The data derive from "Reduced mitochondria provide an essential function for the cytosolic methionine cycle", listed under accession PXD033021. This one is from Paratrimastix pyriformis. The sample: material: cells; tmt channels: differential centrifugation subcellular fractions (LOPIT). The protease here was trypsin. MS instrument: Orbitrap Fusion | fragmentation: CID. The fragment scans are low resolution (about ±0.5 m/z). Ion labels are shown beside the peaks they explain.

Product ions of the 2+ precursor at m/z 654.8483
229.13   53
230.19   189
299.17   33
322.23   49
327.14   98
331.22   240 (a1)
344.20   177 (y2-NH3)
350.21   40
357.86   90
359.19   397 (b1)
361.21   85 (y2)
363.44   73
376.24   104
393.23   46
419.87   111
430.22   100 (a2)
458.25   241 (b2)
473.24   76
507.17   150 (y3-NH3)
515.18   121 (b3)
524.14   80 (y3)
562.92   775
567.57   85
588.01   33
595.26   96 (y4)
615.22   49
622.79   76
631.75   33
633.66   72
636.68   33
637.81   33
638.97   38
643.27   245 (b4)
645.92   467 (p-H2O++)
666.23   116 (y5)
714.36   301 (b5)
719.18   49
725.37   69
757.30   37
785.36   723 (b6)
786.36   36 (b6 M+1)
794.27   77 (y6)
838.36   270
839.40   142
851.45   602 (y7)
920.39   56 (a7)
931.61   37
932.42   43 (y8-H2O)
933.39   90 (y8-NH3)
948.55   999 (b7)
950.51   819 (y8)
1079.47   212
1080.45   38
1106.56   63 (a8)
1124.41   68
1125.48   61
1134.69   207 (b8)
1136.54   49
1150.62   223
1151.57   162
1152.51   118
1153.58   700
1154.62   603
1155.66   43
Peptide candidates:
1) (tmt)-EVGQAAYWR (prob. 99%)
Mods: a TMT 6/10/11-plex tag on the N-terminus
Calculated mass: 1307.6825 Da
Precursor mass error: -0.4 ppm
Protein match: Narbonolide/10-deoxymethynolide synthase PikA1 (PAPYR_8948, A0ABQ8U9J5)
Protein's organism: Paratrimastix pyriformis
Precursor neutral mass: 1307.682 Da
Order not shown by the fragments: none